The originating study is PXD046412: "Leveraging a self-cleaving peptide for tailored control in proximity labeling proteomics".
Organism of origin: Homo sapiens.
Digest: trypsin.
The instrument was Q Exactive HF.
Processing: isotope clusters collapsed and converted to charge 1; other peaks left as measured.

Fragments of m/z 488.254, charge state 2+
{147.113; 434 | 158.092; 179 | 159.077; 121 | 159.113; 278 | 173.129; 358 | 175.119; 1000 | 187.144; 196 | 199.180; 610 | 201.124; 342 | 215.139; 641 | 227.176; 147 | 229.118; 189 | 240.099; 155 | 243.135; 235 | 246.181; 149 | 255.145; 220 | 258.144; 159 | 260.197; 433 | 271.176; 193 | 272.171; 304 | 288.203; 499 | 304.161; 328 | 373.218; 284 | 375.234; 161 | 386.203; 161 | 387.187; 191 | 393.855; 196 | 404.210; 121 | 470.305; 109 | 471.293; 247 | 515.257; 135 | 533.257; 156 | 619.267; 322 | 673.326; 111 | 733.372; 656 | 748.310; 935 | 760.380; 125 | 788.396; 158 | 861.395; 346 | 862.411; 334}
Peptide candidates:
1. IESLEQEK (secure, 99%)
Mods: none
Molecular formula: C41H70N10O17
Calculated monoisotopic mass: 974.4920 Da
Cleavages seen: 5 of 7
Source protein: Protein phosphatase 1 regulatory subunit 12A (PPP1R12A, O14974)
Observed mass: 974.493 Da
Order not fixed by the main ion series: S3-L4, Q6-E7
Assigned peaks: y1 (147.113), a2 (215.139), b2 (243.135), y2-H2O (258.144), y3-H2O (386.203), y3-NH3 (387.187), y3 (404.210), y4 (533.257), y6 (733.372), y7 (862.411)